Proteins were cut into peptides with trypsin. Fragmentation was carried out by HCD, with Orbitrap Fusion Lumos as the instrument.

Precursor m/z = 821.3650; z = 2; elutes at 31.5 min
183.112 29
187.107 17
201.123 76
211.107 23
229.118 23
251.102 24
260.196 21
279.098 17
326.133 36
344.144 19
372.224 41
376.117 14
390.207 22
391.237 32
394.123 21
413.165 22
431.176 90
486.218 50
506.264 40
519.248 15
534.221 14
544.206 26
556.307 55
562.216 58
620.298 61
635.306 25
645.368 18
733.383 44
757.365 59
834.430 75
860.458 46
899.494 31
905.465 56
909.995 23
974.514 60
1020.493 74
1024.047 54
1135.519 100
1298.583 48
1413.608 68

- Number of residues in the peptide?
  The peptide has 14 residues.

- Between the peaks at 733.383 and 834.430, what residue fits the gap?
  The difference is 101.047, which corresponds to threonine (T), residue mass 101.048.

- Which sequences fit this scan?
  EVDYDDATLTENTR
Probability: 0.99

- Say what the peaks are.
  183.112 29 ?
187.107 17 ?
201.123 76 a2
211.107 23 b2-H2O
229.118 23 b2
251.102 24 DY-CO internal
260.196 21 ?
279.098 17 DY internal
326.133 36 b3-H2O
344.144 19 b3
372.224 41 ?
376.117 14 ?
390.207 22 y3
391.237 32 ?
394.123 21 DYD internal
413.165 22 ?
431.176 90 ?
486.218 50 ?
506.264 40 ?
519.248 15 y4
534.221 14 ?
544.206 26 ?
556.307 55 ?
562.216 58 ?
620.298 61 y5
635.306 25 ?
645.368 18 ?
733.383 44 y6
757.365 59 ?
834.430 75 y7
860.458 46 ?
899.494 31 ?
905.465 56 y8
909.995 23 ?
974.514 60 ?
1020.493 74 y9
1024.047 54 ?
1135.519 100 y10
1298.583 48 y11
1413.608 68 y12